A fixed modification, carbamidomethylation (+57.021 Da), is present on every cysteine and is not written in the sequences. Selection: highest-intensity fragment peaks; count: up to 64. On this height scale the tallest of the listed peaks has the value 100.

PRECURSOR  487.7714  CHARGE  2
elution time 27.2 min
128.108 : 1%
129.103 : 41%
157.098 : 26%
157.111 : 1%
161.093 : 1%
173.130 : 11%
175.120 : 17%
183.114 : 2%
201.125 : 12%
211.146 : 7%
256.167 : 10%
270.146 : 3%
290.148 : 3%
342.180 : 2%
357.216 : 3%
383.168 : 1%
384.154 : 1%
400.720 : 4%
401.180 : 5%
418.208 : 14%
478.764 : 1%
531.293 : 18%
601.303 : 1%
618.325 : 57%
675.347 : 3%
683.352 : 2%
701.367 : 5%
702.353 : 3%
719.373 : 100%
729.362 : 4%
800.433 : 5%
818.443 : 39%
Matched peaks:
* 719.373 = y6
* 618.325 = y5
* 129.103 = a2
* 818.443 = y7
* 157.098 = b2
* 531.293 = y4
* 175.120 = y1
* 418.208 = y3
* 201.125 = internal VT
* 173.130 = internal VT-CO
* 256.167 = b3
* 800.433 = y7-H2O
* 401.180 = y3-NH3
* 701.367 = y6-H2O
* 400.720 = y7-H2O++
* 290.148 = y2
* 702.353 = y6-NH3
* 357.216 = b4
* 183.114 = internal VT-H2O
* 601.303 = y5-NH3
* 478.764 = prec-H2O++
* 157.111 = y1-H2O
Candidates:
1. GVVTSIQDR	99%
Modifications: none
Calculated mass: 973.5193 Da
Bond coverage: 7 of 8
Taxon: Homo sapiens
Neutral mass: 973.528 Da
Order not shown by the fragments: G1-V2

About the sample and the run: Species of origin: Homo sapiens. Peptides were fragmented with HCD.